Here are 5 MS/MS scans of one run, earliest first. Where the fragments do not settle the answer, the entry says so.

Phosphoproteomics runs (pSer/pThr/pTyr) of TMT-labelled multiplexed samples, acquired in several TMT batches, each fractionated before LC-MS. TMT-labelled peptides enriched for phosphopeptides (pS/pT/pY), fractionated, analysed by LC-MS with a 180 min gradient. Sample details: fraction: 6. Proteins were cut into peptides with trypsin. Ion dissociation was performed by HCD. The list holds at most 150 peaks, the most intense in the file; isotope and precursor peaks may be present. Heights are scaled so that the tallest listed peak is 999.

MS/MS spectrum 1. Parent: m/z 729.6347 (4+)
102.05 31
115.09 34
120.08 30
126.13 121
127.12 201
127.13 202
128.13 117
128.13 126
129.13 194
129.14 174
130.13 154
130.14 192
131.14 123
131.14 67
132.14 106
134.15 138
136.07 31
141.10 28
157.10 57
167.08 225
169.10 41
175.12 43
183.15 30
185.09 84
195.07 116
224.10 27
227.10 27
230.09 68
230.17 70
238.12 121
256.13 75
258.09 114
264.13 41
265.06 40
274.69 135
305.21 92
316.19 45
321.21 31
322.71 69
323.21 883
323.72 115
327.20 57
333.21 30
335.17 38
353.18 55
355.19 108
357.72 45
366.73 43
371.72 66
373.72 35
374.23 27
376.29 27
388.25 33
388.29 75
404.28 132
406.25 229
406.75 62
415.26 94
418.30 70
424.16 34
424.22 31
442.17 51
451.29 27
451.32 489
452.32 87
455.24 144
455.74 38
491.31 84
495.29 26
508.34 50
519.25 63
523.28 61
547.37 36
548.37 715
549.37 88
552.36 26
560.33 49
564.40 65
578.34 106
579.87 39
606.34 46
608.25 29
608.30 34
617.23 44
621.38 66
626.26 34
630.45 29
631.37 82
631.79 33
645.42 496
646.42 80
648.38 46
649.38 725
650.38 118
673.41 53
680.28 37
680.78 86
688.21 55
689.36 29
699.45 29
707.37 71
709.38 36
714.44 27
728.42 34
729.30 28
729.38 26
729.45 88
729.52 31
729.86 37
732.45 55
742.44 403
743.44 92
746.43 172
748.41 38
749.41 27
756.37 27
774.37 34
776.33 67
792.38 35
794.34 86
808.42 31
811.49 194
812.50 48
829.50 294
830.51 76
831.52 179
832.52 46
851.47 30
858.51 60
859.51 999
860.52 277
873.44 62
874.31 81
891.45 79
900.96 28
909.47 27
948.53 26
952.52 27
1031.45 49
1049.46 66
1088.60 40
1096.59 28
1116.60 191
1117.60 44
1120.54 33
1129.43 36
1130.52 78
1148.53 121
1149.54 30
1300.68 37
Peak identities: 859.51 -> b6, 323.21 -> y3^2, 649.38 -> b4, 548.37 -> y2, 645.42 -> y3, 451.32 -> y1, 829.50 -> y5, 860.52 -> b6 13C, 406.25 -> y5-H2O^2, 167.08 -> int PS-H2O, 127.13 -> tag reporter, 127.12 -> tag reporter, 811.49 -> y5-H2O, 129.13 -> tag reporter, 130.14 -> tag reporter, 1116.60 -> b8, 831.52 -> a6, 129.14 -> tag reporter, 746.43 -> b5, 130.13 -> tag reporter, 134.15 -> tag reporter, 274.69 -> y2^2, 404.28 -> b1, 128.13 -> tag reporter, 131.14 -> tag reporter, 126.13 -> tag reporter, 238.12 -> int SAP-H2O, 650.38 -> b4 13C, 128.13 -> tag reporter, 323.72 -> y3^2 13C, 258.09 -> int PC[Carbamidomethyl], 355.19 -> int PSAV, 132.14 -> tag reporter, 578.34 -> b3, 415.26 -> y5^2, 305.21 -> tag ion, 549.37 -> y2 13C, 452.32 -> y1 13C, 185.09 -> int PS, 491.31 -> b2, 631.37 -> b4-H2O, 646.42 -> y3 13C, 891.45 -> y15-H2O^2, 830.51 -> y5 13C, 256.13 -> int SAP, 230.09 -> int PC[Carbamidomethyl]-CO, 131.14 -> tag reporter, 621.38 -> a4, 406.75 -> y5-H2O^2 13C, 523.28 -> int PAPSAV, 157.10 -> int PS-CO, 353.18 -> int PAPS, 732.45 -> y4, 442.17 -> int PC[Carbamidomethyl]PS, 560.33 -> b3-H2O, 812.50 -> y5-H2O 13C, 832.52 -> a6 13C, 357.72 -> y4-H2O^2, 617.23 -> int PSPS[Phospho]PA, 1117.60 -> b8 13C, 366.73 -> y4^2, 169.10 -> int AP, 265.06 -> int PS[Phospho], 1088.60 -> a8, 1300.68 -> b10, 424.22 -> int PAPSA, 808.42 -> y13^2, 851.47 -> y15-H3PO4^2, 141.10 -> int AP-CO, 714.44 -> y4-H2O, 376.29 -> a1
Match: [TMTpro]-VSSAPIPC[Carbamidomethyl]PSPS[Phospho]PAPSAVPSPPK[TMTpro], probability 70% or [TMTpro]-VSSAPIPC[Carbamidomethyl]PSPSPAPS[Phospho]AVPSPPK[TMTpro], probability 20%

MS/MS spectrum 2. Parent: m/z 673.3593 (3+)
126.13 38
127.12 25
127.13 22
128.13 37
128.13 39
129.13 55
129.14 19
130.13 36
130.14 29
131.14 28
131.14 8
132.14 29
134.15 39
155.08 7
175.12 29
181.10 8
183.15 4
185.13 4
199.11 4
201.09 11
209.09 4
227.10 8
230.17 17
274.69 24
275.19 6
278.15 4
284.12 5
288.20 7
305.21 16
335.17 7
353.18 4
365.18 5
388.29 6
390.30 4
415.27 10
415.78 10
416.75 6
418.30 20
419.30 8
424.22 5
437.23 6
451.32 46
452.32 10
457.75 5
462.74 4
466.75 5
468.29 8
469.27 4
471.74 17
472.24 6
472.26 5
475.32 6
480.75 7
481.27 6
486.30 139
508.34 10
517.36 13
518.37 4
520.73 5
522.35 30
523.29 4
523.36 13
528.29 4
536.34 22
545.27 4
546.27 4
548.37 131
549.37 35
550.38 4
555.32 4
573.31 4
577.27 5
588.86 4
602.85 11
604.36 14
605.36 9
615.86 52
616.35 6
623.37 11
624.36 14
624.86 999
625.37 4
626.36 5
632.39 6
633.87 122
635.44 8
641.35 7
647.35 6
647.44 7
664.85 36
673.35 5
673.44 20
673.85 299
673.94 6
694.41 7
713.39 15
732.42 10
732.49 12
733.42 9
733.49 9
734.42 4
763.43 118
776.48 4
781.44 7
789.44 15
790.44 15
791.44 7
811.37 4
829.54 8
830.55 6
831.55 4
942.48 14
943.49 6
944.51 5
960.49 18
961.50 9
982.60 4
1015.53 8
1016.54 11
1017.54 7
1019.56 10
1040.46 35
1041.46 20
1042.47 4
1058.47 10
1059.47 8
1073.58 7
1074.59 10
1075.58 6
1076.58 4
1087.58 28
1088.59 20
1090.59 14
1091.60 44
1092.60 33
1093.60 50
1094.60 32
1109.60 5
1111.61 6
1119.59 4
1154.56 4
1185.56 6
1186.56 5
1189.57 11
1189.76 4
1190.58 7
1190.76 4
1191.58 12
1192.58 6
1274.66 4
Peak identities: 548.37 -> y2, 129.13 -> tag reporter, 451.32 -> y1, 128.13 -> tag reporter, 134.15 -> tag reporter, 126.13 -> tag reporter, 128.13 -> tag reporter, 130.13 -> tag reporter, 549.37 -> y2 13C, 1040.46 -> b7-H2O, 132.14 -> tag reporter, 130.14 -> tag reporter, 131.14 -> tag reporter, 127.12 -> tag reporter, 274.69 -> y2^2, 127.13 -> tag reporter, 418.30 -> b1, 1041.46 -> b7-H2O 13C, 129.14 -> tag reporter, 960.49 -> b7-H3PO4, 305.21 -> tag ion, 517.36 -> b2, 452.32 -> y1 13C, 1058.47 -> b7, 961.50 -> b7-H3PO4 13C, 419.30 -> b1 13C, 131.14 -> tag reporter, 1059.47 -> b7 13C, 647.44 -> y3, 1073.58 -> b8-H3PO4, 632.39 -> b3, 275.19 -> y2^2 13C, 550.38 -> y2 13C2, 518.37 -> b2 13C, 1042.47 -> b7-H2O 13C2, 776.48 -> y4, 390.30 -> a1
Match: [TMTpro]-LVDS[Phospho]DGSLAEVPK[TMTpro], probability 70% or [TMTpro]-LVDSDGS[Phospho]LAEVPK[TMTpro], probability 10%

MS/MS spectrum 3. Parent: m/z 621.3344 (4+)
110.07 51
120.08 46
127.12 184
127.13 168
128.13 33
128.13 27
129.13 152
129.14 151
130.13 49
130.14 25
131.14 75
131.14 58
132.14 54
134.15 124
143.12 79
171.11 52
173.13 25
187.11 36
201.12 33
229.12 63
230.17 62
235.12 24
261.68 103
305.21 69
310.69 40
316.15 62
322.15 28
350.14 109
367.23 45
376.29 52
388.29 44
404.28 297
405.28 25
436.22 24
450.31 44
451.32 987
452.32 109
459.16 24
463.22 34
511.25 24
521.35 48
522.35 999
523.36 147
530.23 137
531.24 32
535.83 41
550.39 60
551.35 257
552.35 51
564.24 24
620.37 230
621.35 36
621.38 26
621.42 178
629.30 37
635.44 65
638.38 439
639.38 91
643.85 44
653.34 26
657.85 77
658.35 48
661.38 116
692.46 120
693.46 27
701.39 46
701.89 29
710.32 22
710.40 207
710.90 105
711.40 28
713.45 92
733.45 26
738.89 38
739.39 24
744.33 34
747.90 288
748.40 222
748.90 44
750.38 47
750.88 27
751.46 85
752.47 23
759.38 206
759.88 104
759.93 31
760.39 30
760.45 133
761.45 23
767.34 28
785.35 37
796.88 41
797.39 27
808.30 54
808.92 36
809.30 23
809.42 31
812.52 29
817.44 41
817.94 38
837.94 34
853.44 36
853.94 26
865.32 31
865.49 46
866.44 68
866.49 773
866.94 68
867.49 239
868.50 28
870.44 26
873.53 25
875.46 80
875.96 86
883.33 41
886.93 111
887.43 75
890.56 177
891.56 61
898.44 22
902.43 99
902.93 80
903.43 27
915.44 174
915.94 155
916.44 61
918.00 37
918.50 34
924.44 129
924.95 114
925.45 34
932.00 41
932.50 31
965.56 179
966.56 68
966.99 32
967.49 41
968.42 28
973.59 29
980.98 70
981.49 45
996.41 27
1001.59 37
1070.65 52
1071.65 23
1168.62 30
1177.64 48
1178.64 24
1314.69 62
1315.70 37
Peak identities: 522.35 -> y2, 451.32 -> y1, 866.49 -> b5, 638.38 -> b3, 404.28 -> b1, 747.90 -> b11-H3PO4^2, 551.35 -> b2, 867.49 -> b5 13C, 748.40 -> b11-H3PO4^2 13C, 710.40 -> y11-H3PO4^2, 759.38 -> y11^2, 127.12 -> tag reporter, 965.56 -> b6, 890.56 -> y6, 915.44 -> b14-H2O^2, 127.13 -> tag reporter, 915.94 -> b14-H2O^2 13C, 129.13 -> tag reporter, 129.14 -> tag reporter, 523.36 -> y2 13C, 924.44 -> b14^2, 134.15 -> tag reporter, 692.46 -> y4, 924.95 -> b14^2 13C, 886.93 -> b13-H2O^2, 350.14 -> int PDH, 452.32 -> y1 13C, 710.90 -> y11-H3PO4^2 13C, 759.88 -> y11^2 13C, 261.68 -> y2^2, 639.38 -> b3 13C, 875.96 -> b14-H3PO4^2 13C, 751.46 -> b4, 875.46 -> b14-H3PO4^2, 143.12 -> int GL-CO, 657.85 -> b9^2, 131.14 -> tag reporter, 887.43 -> b13-H2O^2 13C, 980.98 -> b15^2, 305.21 -> tag ion, 866.44 -> y13^2, 866.94 -> y13^2 13C, 966.56 -> b6 13C, 635.44 -> y3, 229.12 -> int LD, 316.15 -> int SLD, 1314.69 -> b9, 891.56 -> y6 13C, 916.44 -> b14-H2O^2 13C2, 131.14 -> tag reporter, 132.14 -> tag reporter, 171.11 -> int GL, 1070.65 -> y8-H3PO4, 376.29 -> a1, 552.35 -> b2 13C, 110.07 -> imm H, 130.13 -> tag reporter, 1177.64 -> b8, 658.35 -> b9^2 13C, 750.38 -> y11-H2O^2, 120.08 -> imm F, 981.49 -> b15^2 13C, 748.90 -> b11-H3PO4^2 13C2, 817.44 -> y13-H3PO4^2, 796.88 -> b11^2, 535.83 -> y8-H3PO4^2, 932.00 -> b15-H3PO4^2, 817.94 -> y13-H3PO4^2 13C, 1315.70 -> b9 13C, 808.92 -> y12^2, 463.22 -> int FSLD, 925.45 -> b14^2 13C2, 201.12 -> int SL, 128.13 -> tag reporter, 759.93 -> y12-H3PO4^2, 809.42 -> y12^2 13C, 932.50 -> b15-H3PO4^2 13C, 760.39 -> y11^2 13C2, 1168.62 -> y8, 973.59 -> y7-H3PO4, 711.40 -> y11-H3PO4^2 13C2, 868.50 -> b5 13C2, 128.13 -> tag reporter, 750.88 -> y11-H2O^2 13C, 693.46 -> y4 13C, 797.39 -> b11^2 13C, 653.34 -> y9^2, 733.45 -> b4-H2O, 405.28 -> b1 13C, 173.13 -> int SL-CO, 873.53 -> y6-NH3, 130.14 -> tag reporter, 1178.64 -> b8 13C, 235.12 -> int HP, 1071.65 -> y8-H3PO4 13C, 752.47 -> b4 13C
Match: [TMTpro]-VFSLDVPDHPT[Phospho]PTGLAK[TMTpro], probability 99%
Explained intensity: 80% | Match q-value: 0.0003

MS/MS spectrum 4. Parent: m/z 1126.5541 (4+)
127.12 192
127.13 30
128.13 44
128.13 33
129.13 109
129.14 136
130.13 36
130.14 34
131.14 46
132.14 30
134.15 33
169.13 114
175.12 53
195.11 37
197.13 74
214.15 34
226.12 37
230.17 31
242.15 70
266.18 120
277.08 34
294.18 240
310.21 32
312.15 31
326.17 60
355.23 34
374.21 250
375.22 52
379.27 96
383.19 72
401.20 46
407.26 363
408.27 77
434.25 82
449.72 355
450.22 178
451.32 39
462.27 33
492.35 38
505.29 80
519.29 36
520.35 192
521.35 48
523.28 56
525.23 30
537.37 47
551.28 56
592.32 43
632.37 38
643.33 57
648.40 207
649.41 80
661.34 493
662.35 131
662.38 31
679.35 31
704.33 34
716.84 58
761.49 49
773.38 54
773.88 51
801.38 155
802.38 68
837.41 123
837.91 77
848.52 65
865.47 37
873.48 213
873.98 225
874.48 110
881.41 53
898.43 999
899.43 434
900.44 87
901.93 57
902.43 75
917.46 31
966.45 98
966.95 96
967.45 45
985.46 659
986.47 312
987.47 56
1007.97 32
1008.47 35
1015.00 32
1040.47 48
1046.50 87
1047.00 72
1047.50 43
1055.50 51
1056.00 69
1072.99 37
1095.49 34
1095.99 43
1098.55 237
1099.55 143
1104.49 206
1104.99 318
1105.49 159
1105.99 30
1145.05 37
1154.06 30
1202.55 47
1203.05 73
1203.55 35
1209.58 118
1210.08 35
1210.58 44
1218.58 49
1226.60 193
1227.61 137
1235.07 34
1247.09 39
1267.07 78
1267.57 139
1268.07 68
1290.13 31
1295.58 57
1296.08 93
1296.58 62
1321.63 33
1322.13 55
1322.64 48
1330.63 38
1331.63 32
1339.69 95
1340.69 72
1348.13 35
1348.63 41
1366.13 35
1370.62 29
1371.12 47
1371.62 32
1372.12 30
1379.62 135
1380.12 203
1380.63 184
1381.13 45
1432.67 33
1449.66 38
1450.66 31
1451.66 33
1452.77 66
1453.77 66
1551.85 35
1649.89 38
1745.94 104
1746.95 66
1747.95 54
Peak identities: 898.43 -> y9, 985.46 -> y10, 661.34 -> b4-H3PO4, 899.43 -> y9 13C, 407.26 -> int PPVL, 449.72 -> y9^2, 1104.99 -> b16^2 13C, 986.47 -> y10 13C, 374.21 -> y4, 294.18 -> int PPV, 1098.55 -> y11, 873.98 -> y17^2 13C, 873.48 -> y17^2, 648.40 -> int PPVLIQ, 1104.49 -> b16^2, 1380.12 -> b22^2 13C, 1226.60 -> y12, 127.12 -> tag reporter, 520.35 -> int PPVLI, 1380.63 -> b22^2 13C2, 450.22 -> y9^2 13C, 1105.49 -> b16^2 13C2, 801.38 -> y8, 1099.55 -> y11 13C, 1267.57 -> b19^2 13C, 1227.61 -> y12 13C, 129.14 -> tag reporter, 1379.62 -> b22^2, 662.35 -> b4-H3PO4 13C, 837.41 -> b12^2, 1209.58 -> y12-NH3, 169.13 -> int PV-CO, 874.48 -> y17^2 13C2, 129.13 -> tag reporter, 1745.94 -> y17, 966.45 -> b14^2, 966.95 -> b14^2 13C, 1339.69 -> y13, 1296.08 -> b20^2 13C, 900.44 -> y9 13C2, 434.25 -> b1, 505.29 -> b2, 649.41 -> int PPVLIQ 13C, 1267.07 -> b19^2, 837.91 -> b12^2 13C, 408.27 -> int PPVL 13C, 902.43 -> b13^2 13C, 197.13 -> int PV, 1203.05 -> b18^2 13C, 383.19 -> int PVEG, 1340.69 -> y13 13C, 242.15 -> int IQ, 1056.00 -> b16-H3PO4^2 13C, 802.38 -> y8 13C, 1268.07 -> b19^2 13C2, 1452.77 -> y14, 1746.95 -> y17 13C, 1453.77 -> y14 13C, 1296.58 -> b20^2 13C2, 326.17 -> int EPV, 716.84 -> b10^2, 1295.58 -> b20^2, 901.93 -> b13^2, 551.28 -> int PVEGPA, 987.47 -> y10 13C2, 1747.95 -> y17 13C2, 773.38 -> b11^2, 881.41 -> y9-NH3, 175.12 -> y1, 375.22 -> y4 13C, 1055.50 -> b16-H3PO4^2, 773.88 -> b11^2 13C, 521.35 -> int PPVLI 13C, 1371.12 -> b22-H2O^2 13C, 1202.55 -> b18^2, 131.14 -> tag reporter, 401.20 -> y8^2, 967.45 -> b14^2 13C2, 1381.13 -> b22^2 13C3, 1210.58 -> y12-NH3 13C, 128.13 -> tag reporter, 592.32 -> b3, 1095.99 -> b16-H2O^2 13C, 1330.63 -> b22-H3PO4^2, 226.12 -> int GPA, 195.11 -> int PP, 130.13 -> tag reporter, 1551.85 -> y15, 1203.55 -> b18^2 13C2, 1095.49 -> b16-H2O^2, 355.23 -> int IQL, 130.14 -> tag reporter, 704.33 -> y7, 214.15 -> int IQ-CO, 277.08 -> int EM[Oxidation], 1432.67 -> b10, 134.15 -> tag reporter, 462.27 -> int PAPPV, 128.13 -> tag reporter, 310.21 -> int PVL, 1371.62 -> b22-H2O^2 13C2, 917.46 -> b14-H3PO4^2, 1105.99 -> b16^2 13C3, 127.13 -> tag reporter, 1372.12 -> b22-H2O^2 13C3, 525.23 -> int PPNTD, 132.14 -> tag reporter, 1370.62 -> b22-H2O^2
Match: [TMTpro]-EASS[Phospho]PPTHIQLQEEM[Oxidation]EPVEGPAPPVLIQLSPPNTDAGAR, probability 55% or [TMTpro]-EASSPPT[Phospho]HIQLQEEM[Oxidation]EPVEGPAPPVLIQLSPPNTDAGAR, probability 40%

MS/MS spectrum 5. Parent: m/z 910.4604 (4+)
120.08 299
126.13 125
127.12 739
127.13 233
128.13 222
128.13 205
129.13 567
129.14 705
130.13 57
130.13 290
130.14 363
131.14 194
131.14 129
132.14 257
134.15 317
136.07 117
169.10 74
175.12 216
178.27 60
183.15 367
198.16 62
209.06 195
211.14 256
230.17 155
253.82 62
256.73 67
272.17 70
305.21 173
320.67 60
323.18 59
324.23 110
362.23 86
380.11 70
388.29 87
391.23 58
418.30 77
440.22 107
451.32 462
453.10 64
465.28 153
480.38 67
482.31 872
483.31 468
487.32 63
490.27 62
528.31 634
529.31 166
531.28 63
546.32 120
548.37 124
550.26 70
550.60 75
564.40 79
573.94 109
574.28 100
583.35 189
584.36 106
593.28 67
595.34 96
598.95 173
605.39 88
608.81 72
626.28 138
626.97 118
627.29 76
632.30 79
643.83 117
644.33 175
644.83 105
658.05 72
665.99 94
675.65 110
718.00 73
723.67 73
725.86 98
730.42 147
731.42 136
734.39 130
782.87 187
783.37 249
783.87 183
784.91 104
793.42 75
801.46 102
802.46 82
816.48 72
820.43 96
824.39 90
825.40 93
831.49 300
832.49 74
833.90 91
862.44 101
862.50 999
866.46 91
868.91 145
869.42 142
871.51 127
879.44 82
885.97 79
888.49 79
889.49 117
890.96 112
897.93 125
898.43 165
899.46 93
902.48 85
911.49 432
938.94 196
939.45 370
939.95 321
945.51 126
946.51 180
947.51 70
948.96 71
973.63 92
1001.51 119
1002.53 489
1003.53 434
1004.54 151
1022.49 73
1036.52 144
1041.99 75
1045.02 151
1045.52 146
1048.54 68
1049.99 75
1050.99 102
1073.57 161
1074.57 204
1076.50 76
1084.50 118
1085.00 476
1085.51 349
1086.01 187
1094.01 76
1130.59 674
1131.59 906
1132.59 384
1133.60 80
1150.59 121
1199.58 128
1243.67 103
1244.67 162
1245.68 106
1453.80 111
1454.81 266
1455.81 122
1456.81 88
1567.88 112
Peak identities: 1131.59 -> y12 13C, 482.31 -> y4, 127.12 -> tag reporter, 129.14 -> tag reporter, 1130.59 -> y12, 528.31 -> b3-H3PO4, 129.13 -> tag reporter, 1002.53 -> y10, 1085.00 -> b19-NH3^2, 483.31 -> y4 13C, 1003.53 -> y10 13C, 1132.59 -> y12 13C2, 939.45 -> b16-H2O^2 13C, 130.14 -> tag reporter, 1085.51 -> b19-NH3^2 13C, 939.95 -> b16-H2O^2 13C2, 134.15 -> tag reporter, 120.08 -> imm F, 130.13 -> tag reporter, 132.14 -> tag reporter, 783.37 -> b12^2 13C, 127.13 -> tag reporter, 128.13 -> tag reporter, 175.12 -> y1, 128.13 -> tag reporter, 1074.57 -> y11 13C, 938.94 -> b16-H2O^2, 131.14 -> tag reporter, 583.35 -> y5, 782.87 -> b12^2, 1086.01 -> b19-NH3^2 13C2, 783.87 -> b12^2 13C2, 644.33 -> b10^2 13C, 305.21 -> tag ion, 529.31 -> b3-H3PO4 13C, 1073.57 -> y11, 465.28 -> y4-NH3, 1004.54 -> y10 13C2, 730.42 -> y6, 868.91 -> b14^2, 869.42 -> b14^2 13C, 626.28 -> b3, 731.42 -> y6 13C, 131.14 -> tag reporter, 945.51 -> y9, 126.13 -> tag reporter, 1084.50 -> b19-H2O^2, 136.07 -> imm Y, 643.83 -> b10^2, 1453.80 -> y15, 324.23 -> int PLL, 440.22 -> b5^2, 584.36 -> y5 13C, 644.83 -> b10^2 13C2, 1243.67 -> y13, 801.46 -> y7, 824.39 -> b13-H2O^2, 362.23 -> b1, 879.44 -> b5, 802.46 -> y7 13C, 1133.60 -> y12 13C3, 888.49 -> y8, 885.97 -> precursor-H3PO4^4, 627.29 -> b3 13C, 1049.99 -> b18^2, 391.23 -> b5-H3PO4^2, 130.13 -> tag reporter
Match: [TMTpro]-GPS[Phospho]PRPPAAAYDTAGTFGSPLLGAGGSAFTPPLR, probability 98%
Explained intensity: 61% | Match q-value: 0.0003